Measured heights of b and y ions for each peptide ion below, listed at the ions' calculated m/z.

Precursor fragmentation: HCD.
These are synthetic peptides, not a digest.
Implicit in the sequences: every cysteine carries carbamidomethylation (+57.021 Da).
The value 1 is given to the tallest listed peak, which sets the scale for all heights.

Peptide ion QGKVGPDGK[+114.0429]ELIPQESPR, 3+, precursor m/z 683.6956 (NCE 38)
175.1190: 0.070 [y1]
186.0873: 0.030 [b2]
272.1717: 0.050 [y2]
314.1823: 0.020 [b3]
357.1825: 0.140 [y6(2+)]
359.2037: 0.100 [y3]
413.2507: 0.030 [b4]
488.2463: 0.070 [y4]
616.3049: 0.110 [y5]
684.3675: 0.140 [y11(2+)]
713.3577: 1.000 [y6]
739.3734: 0.080 [b8]
826.4418: 0.130 [y7]
939.5258: 0.100 [y8]
1068.5684: 0.080 [y9]

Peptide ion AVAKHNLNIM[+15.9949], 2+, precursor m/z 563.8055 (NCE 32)
166.0532: 1.000 [y1]
171.1128: 0.340 [b2]
242.1499: 0.040 [b3]
279.1373: 0.460 [y2]
311.1770: 0.080 [b6(2+)]
367.7190: 0.110 [b7(2+)]
370.2449: 0.020 [b4]
393.1802: 0.060 [y3]
424.7405: 0.230 [b8(2+)]
478.7527: 0.050 [y8(2+)]
481.2825: 0.110 [b9(2+)]
507.3038: 0.040 [b5]
528.2869: 0.030 [y9(2+)]
621.3467: 0.180 [b6]
734.4308: 0.220 [b7]
757.3661: 0.060 [y6]
848.4737: 0.400 [b8]
885.4611: 0.030 [y7]
956.4982: 0.120 [y8]
961.5578: 0.130 [b9]

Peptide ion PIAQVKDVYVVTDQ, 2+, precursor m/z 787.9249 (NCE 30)
147.0764: 1.000 [y1]
211.1441: 0.220 [b2]
262.1034: 0.790 [y2]
282.1812: 0.150 [b3]
363.1510: 0.570 [y3]
410.2398: 0.280 [b4]
426.2529: 0.050 [b8(2+)]
462.2195: 0.250 [y4]
507.7846: 0.180 [b9(2+)]
509.3082: 0.390 [b5]
557.3188: 0.350 [b10(2+)]
561.2878: 0.050 [y5]
606.8530: 0.110 [b11(2+)]
637.4032: 0.090 [b6]
657.3768: 0.080 [b12(2+)]
714.8903: 0.070 [b13(2+)]
724.3512: 0.020 [y6]
752.4301: 0.130 [b7]
851.4985: 0.280 [b8]
1014.5618: 0.320 [b9]
1066.5415: 0.030 [y9]
1113.6302: 0.560 [b10]
1165.6100: 0.030 [y10]
1212.6987: 0.340 [b11]
1313.7463: 0.070 [b12]
1364.7056: 0.060 [y12]
1428.7733: 0.060 [b13]

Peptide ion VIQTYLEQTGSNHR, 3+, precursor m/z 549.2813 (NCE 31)
175.1190: 0.233 [y1]
213.1598: 0.575 [b2]
257.1300: 0.014 [y4(2+)]
285.6408: 0.055 [y5(2+)]
312.1779: 0.151 [y2]
336.1646: 0.096 [y6(2+)]
341.2183: 0.164 [b3]
400.1939: 0.096 [y7(2+)]
426.2208: 0.123 [y3]
442.2660: 0.041 [b4]
464.7152: 0.233 [y8(2+)]
513.2528: 0.247 [y4]
521.2573: 0.384 [y9(2+)]
570.2743: 0.877 [y5]
602.7889: 0.343 [y10(2+)]
605.3293: 0.027 [b5]
653.3127: 0.603 [y11(2+)]
671.3220: 1.000 [y6]
717.3420: 0.479 [y12(2+)]
773.8840: 0.096 [y13(2+)]
799.3806: 0.740 [y7]
928.4232: 0.753 [y8]
1041.5072: 0.411 [y9]
1204.5706: 0.219 [y10]
1305.6182: 0.055 [y11]

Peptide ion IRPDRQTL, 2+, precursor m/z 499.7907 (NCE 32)
132.1019: 0.019 [y1]
233.1496: 0.038 [y2]
270.1924: 0.135 [b2]
319.6903: 0.077 [b5(2+)]
365.1981: 0.077 [y6(2+)]
383.7196: 0.038 [b6(2+)]
434.2434: 0.038 [b7(2+)]
443.2487: 1.000 [y7(2+)]
482.2722: 0.154 [b4]
517.3093: 0.135 [y4]
632.3362: 0.019 [y5]
638.3733: 0.019 [b5]
729.3890: 0.596 [y6]

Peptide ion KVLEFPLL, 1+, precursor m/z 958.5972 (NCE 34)
132.1019: 0.040 [y1]
228.1707: 0.090 [b2]
245.1860: 0.160 [y2]
341.2547: 0.230 [b3]
342.2387: 0.940 [y3]
470.2973: 0.240 [b4]
489.3072: 0.530 [y4]
617.3657: 1.000 [b5]
714.4185: 0.130 [b6]
827.5026: 0.230 [b7]

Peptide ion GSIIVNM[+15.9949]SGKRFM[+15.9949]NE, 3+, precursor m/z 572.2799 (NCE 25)
145.0608: 0.040 [b2]
148.0604: 0.020 [y1]
258.1448: 0.110 [b3]
371.2289: 0.060 [b4]
623.2712: 0.220 [y10(2+)]
672.8054: 0.950 [y11(2+)]
729.3474: 1.000 [y12(2+)]
785.8895: 0.130 [y13(2+)]

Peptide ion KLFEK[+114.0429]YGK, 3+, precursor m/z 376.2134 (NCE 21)
147.1128: 0.120 [y1]
184.1024: 0.030 [y3(2+)]
204.1343: 0.550 [y2]
242.1863: 0.100 [b2]
305.1714: 0.090 [y4(2+)]
367.1976: 1.000 [y3]
369.6927: 0.020 [y5(2+)]
380.7213: 0.130 [b5(2+)]
389.2547: 0.140 [b3]
443.2269: 0.180 [y6(2+)]
462.2529: 0.050 [b6(2+)]
490.7636: 0.020 [b7(2+)]
499.7689: 0.130 [y7(2+)]
518.2973: 0.190 [b4]
609.3355: 0.160 [y4]
738.3781: 0.100 [y5]
760.4352: 0.040 [b5]

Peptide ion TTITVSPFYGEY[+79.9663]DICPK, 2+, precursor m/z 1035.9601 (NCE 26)
203.1026: 0.050 [b2]
316.1867: 0.050 [b3]
404.1962: 0.060 [y3]
417.2344: 0.110 [b4]
603.3348: 0.070 [b6]
734.7964: 0.380 [y11(2+)]
778.3124: 0.310 [y12(2+)]
878.3704: 0.070 [y14(2+)]
1061.4010: 0.300 [y8]
1371.5327: 0.080 [y10]
1468.5854: 1.000 [y11]
1555.6174: 0.670 [y12]

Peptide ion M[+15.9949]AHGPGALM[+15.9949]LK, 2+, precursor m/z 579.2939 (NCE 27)
147.1128: 0.100 [y1]
219.0798: 0.050 [b2]
260.1969: 0.100 [y2]
356.1387: 0.230 [b3]
376.1814: 0.010 [b8(2+)]
407.2323: 0.040 [y3]
413.1602: 0.140 [b4]
449.6991: 0.110 [b9(2+)]
470.2577: 1.000 [y9(2+)]
505.7762: 0.060 [y10(2+)]
506.2411: 0.020 [b10(2+)]
520.3163: 0.020 [y4]
591.3535: 0.020 [y5]
638.2715: 0.040 [b7]
745.4277: 0.240 [y7]
751.3556: 0.100 [b8]
802.4492: 0.470 [y8]
898.3910: 0.110 [b9]
939.5081: 0.110 [y9]
1011.4750: 0.070 [b10]